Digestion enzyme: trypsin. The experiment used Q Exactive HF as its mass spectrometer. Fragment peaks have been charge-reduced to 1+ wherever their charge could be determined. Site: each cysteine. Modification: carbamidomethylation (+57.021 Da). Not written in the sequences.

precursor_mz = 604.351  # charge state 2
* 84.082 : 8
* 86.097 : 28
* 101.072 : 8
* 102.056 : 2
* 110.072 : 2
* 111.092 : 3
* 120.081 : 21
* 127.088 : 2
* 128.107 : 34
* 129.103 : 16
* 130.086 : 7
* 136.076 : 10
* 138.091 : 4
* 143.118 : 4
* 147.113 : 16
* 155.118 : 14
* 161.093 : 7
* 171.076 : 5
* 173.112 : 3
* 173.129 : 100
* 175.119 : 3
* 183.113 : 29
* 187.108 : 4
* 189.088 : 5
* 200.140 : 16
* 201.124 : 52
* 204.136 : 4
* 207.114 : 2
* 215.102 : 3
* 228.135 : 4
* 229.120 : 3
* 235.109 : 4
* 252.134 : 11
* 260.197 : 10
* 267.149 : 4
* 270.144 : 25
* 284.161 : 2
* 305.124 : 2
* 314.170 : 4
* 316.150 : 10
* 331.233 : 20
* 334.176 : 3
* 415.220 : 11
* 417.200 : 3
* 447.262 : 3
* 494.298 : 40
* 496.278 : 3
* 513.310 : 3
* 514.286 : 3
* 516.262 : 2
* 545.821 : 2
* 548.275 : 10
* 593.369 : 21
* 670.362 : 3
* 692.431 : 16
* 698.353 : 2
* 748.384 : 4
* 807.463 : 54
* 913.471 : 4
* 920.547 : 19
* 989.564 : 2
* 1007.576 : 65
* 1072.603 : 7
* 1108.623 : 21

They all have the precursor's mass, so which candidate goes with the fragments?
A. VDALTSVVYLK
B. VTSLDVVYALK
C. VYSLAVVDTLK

B, sequence VTSLDVVYALK.

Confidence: firm, 99%
Interpreted peaks: imm K-NH3 at 84.082, imm L/I at 86.097, y1-H2O at 129.103, y1-NH3 at 130.086, imm Y at 136.076, y1 at 147.113, internal TS-CO at 161.093, internal TS-H2O at 171.076, a2 at 173.129, b2-H2O at 183.113, internal DV-CO at 187.108, internal TS at 189.088, b2 at 201.124, internal YA-CO at 207.114, internal DV at 215.102, internal LD at 229.120, internal YA at 235.109, y2 at 260.197, b3-H2O at 270.144, internal DVV at 314.170, internal SLD at 316.150, y3 at 331.233, internal VYA at 334.176, internal SLDV at 415.220, internal TSLD at 417.200, internal VYAL at 447.262, y4 at 494.298, b5 at 516.262, y5 at 593.369, y6 at 692.431, y7 at 807.463, y8 at 920.547, y9-H2O at 989.564, y9 at 1007.576, y10 at 1108.623